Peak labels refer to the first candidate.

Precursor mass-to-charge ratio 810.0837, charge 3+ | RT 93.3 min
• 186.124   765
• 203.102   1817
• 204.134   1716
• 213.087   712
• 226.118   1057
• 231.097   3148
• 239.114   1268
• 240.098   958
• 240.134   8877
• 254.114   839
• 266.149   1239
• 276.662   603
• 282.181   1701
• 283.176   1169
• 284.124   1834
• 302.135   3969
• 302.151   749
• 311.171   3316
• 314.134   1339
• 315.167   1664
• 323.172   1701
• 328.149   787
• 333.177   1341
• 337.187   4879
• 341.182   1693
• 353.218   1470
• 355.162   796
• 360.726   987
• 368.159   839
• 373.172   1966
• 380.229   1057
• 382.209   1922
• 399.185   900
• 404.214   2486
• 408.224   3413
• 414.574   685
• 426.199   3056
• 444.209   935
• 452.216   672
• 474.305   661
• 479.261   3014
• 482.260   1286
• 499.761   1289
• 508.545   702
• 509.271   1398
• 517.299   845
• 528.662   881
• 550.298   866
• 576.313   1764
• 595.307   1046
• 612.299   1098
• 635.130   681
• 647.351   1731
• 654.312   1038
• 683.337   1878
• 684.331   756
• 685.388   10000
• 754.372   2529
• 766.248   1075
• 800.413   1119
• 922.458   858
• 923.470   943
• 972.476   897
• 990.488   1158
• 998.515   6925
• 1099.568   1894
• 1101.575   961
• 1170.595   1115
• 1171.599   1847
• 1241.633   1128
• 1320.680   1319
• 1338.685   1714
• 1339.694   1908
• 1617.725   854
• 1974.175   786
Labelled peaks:
- 186.124: y2-H2O
- 203.102: a2
- 204.134: y2
- 213.087: b2-H2O
- 231.097: b2
- 240.134: int. AAP
- 266.149: int. PAP
- 282.181: int. PAL
- 284.124: b3-H2O
- 302.135: b3
- 311.171: int. AAAP
- 314.134: int. PTD
- 315.167: y3-H2O
- 333.177: y3
- 337.187: int. APAP
- 341.182: int. PAAT
- 353.218: int. PALA
- 355.162: b4-H2O
- 373.172: b4
- 404.214: y4
- 408.224: int. PAAAP
- 426.199: b5-H2O
- 444.209: b5
- 479.261: int. PAAAPA
- 482.260: int. PALAE
- 499.761: y10++
- 509.271: int. PAPAAT
- 517.299: y5
- 595.307: int. PTDPAL
- 612.299: b7
- 683.337: b8
- 685.388: y7
- 754.372: b9
- 800.413: y8
- 922.458: b11
- 998.515: y10
- 1099.568: y11
- 1170.595: y12
- 1241.633: y13
- 1320.680: y14-H2O
- 1338.685: y14
- 1339.694: y14 isotope
Shortlist: {"TEAAAPAAAPAPAPAATPTDPALAEGK": "99%"}
Mods: none
Chemical formula: C106H170N28O37
Error: +0.5 ppm
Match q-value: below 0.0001
Protein's organism: Chlorobaculum tepidum
Neutral mass: 2427.229 Da
Order not shown by the fragments: T1-E2, P6-A7, P10-A11, P12-A13, P18-T19, P21-A22, G26-K27

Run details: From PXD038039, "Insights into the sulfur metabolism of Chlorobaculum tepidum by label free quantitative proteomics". Sample organism: Chlorobaculum tepidum TLS. Sample details: material: whole cell lysate; time: 20 hours post incubation. Enzyme used for proteolysis: trypsin. Fragmentation was carried out by HCD.